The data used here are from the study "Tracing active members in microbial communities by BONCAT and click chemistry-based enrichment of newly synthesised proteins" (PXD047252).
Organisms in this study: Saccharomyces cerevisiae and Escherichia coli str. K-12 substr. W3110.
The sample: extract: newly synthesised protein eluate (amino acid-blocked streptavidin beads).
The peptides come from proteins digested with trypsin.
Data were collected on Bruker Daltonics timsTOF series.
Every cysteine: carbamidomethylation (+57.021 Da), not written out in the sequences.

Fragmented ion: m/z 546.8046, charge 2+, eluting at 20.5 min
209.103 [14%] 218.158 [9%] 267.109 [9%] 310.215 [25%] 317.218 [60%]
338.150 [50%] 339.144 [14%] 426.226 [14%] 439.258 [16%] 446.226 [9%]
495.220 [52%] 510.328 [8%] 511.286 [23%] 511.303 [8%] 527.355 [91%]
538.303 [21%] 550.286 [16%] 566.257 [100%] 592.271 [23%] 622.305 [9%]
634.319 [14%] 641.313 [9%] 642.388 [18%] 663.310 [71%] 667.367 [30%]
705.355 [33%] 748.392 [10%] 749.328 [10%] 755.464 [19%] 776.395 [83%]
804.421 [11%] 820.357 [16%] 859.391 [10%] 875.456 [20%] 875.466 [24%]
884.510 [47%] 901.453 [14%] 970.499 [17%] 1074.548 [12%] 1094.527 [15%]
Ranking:
* AHELDPIVAK: near certain, 99%
Molecular formula: C49H81N13O15; Calculated monoisotopic mass: 1091.5975 Da; Explained intensity: 67%; Cleavages seen: 8 of 9
Explained peaks: 317.218 = y3 +VAK, 527.355 = y5 +PI, 642.388 = y6 +D, 755.464 = y7 +L, 884.510 = y8 +E, 511.286 = y9^2+ +H, 209.103 = b2 +AH, 338.150 = b3 +E, 566.257 = b5 +LD, 663.310 = b6 +P, 776.395 = b7 +I, 875.466 = b8 +V, 510.328 = y5-17, 267.109 = int HE, 310.215 = int PIV, 439.258 = int LDPI, 495.220 = int HELD